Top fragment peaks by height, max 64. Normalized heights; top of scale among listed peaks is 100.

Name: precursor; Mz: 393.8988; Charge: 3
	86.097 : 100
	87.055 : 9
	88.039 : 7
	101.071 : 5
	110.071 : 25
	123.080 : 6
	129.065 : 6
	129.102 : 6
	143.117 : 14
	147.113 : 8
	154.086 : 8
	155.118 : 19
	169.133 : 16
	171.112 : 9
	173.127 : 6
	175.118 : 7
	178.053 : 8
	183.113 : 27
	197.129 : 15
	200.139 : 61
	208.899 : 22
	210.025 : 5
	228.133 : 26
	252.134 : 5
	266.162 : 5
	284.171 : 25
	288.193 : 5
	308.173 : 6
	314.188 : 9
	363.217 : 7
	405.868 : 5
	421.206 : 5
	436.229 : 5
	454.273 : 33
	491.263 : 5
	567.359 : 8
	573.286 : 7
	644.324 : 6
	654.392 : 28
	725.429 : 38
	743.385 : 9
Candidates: {"NLGAVASLGLHK": "99%"}
Elemental formula: C52H90N16O15
Calculated monoisotopic mass: 1178.6772 Da
Error: -2.2 ppm
Bonds covered: 7 of 11
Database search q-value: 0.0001
Annotated peaks: 86.097 (imm. L/I); 87.055 (a1); 101.071 (int. GA-CO); 110.071 (imm. H); 129.065 (int. GA); 129.102 (y1-H2O); 143.117 (int. LG-CO); 147.113 (y1); 171.112 (int. LG); 200.139 (a2); 228.133 (b2); 266.162 (y2-H2O); 284.171 (y2); 308.173 (int. GLH); 363.217 (y7++); 454.273 (y4); 567.359 (y5); 654.392 (y6); 725.429 (y7)

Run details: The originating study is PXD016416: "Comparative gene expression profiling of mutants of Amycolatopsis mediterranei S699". Sample origin: Amycolatopsis mediterranei S699. Experimental condition: material: cells. Peptides were generated by digestion with trypsin. Acquisition instrument: Q Exactive.